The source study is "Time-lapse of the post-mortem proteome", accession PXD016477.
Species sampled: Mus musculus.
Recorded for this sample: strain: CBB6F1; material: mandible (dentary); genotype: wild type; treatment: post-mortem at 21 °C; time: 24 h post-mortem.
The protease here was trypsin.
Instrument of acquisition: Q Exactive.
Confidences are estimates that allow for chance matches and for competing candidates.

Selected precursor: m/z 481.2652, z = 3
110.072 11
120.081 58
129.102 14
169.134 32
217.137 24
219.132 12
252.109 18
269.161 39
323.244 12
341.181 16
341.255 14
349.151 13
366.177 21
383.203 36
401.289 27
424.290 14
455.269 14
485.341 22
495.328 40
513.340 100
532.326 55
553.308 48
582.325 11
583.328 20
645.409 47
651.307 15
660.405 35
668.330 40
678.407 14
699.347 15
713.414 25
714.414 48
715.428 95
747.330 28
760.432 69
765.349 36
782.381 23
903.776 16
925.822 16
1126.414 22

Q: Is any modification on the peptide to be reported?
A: Nope.

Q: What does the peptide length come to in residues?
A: Residues: 13.

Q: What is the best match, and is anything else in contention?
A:
* KVITAFNDGLNHL: 99%

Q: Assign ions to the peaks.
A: 110.072 = Imm-H, 120.081 = Imm-F, 252.109 = int NH, 269.161 = y2, 323.244 = b3-18, 341.255 = b3, 366.177 = y3-17, 383.203 = y3, 424.290 = b4-18, 485.341 = a5, 495.328 = b5-18, 513.340 = b5, 553.308 = y5, 651.307 = y6-17, 660.405 = b6, 668.330 = y6, 765.349 = y7-17, 782.381 = y7

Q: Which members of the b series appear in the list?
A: b3, b5 and b6.

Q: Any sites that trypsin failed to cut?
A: Yes; the enzyme missed 1, after K1.